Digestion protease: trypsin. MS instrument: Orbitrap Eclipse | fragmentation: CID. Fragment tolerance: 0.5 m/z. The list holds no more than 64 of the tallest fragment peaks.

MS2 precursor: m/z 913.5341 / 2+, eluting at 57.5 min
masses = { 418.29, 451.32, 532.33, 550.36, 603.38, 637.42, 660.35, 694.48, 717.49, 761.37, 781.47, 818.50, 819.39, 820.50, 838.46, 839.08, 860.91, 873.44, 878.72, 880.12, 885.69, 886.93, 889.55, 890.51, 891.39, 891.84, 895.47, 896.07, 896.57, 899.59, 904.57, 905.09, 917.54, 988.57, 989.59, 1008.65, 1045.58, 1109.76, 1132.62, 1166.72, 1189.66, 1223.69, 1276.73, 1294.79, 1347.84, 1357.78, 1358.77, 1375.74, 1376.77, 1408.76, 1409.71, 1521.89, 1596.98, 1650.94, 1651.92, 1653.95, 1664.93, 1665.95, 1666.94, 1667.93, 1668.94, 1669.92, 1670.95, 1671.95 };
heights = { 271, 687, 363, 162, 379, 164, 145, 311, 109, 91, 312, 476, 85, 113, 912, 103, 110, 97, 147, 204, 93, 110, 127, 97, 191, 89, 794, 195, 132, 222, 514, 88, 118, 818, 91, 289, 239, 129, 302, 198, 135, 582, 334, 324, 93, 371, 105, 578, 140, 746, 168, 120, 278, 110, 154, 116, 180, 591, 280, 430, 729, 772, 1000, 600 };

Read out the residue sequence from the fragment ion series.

The precursor's neutral mass is 1825.054 Da, given m/z 913.5341 and charge 2+.

y ions, from the C-terminus, starting at water plus a proton (19.018):
y1 451.32: +432.30 = K(+304.21)
y2 550.36: +99.04 = V
y3 637.42: +87.06 = S
y4 694.48: +57.06 = G
y5 781.47: +86.99 = S
y6 838.46: +56.99 = G
y8 1008.65: +170.19 = a gap consistent with A + V, or G + L/I
y9 1109.76: +101.11 = T
y10 1166.72: +56.96 = G
y11 1223.69: +56.97 = G
y12 1294.79: +71.10 = A
y13 1408.76: +113.97 = N
Between the last y ion and the whole peptide (MH+): 417.30 = L/I with the terminal +304.21

b series, read from the N-terminus, beginning at a proton (1.007):
b1 418.29: +417.28 = L/I with the terminal +304.21
b2 532.33: +114.04 = N
b3 603.38: +71.05 = A
b4 660.35: +56.97 = G
b5 717.49: +57.14 = G
b6 818.50: +101.01 = T
b7 917.54: +99.04 = V
b8 988.57: +71.03 = A
b9 1045.58: +57.01 = G
b10 1132.62: +87.04 = S
b11 1189.66: +57.04 = G
b12 1276.73: +87.07 = S
b13 1375.74: +99.01 = V
Delta mass, final b ion to full peptide (MH+ minus water): 432.31 = K(+304.21)

Match: [+304.2071]-LNAGGTVAGSGSVK[+304.2071], calculated mass 1825.055 Da. These steps cannot tell L from I.

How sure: almost certain, 99%
Peaks accounted for: 838.46 y6, 988.57 b8, 1408.76 y13, 451.32 y1, 1223.69 y11, 1375.74 b13, 904.57 p-H2O++, 818.50 b6, 603.38 b3, 1357.78 b13-H2O, 532.33 b2, 1276.73 b12, 1294.79 y12, 781.47 y5, 694.48 y4, 1132.62 b10, 1008.65 y8, 418.29 b1, 1045.58 b9, 899.59 b7-H2O, 1166.72 y10, 1409.71 y13 iso1, 637.42 y3, 550.36 y2, 660.35 b4, 1376.77 b13 iso1, 1189.66 b11, 1109.76 y9, 889.55 a7, 917.54 b7, 820.50 y6-H2O, 717.49 b5, 989.59 b8 iso1, 819.39 b6 iso1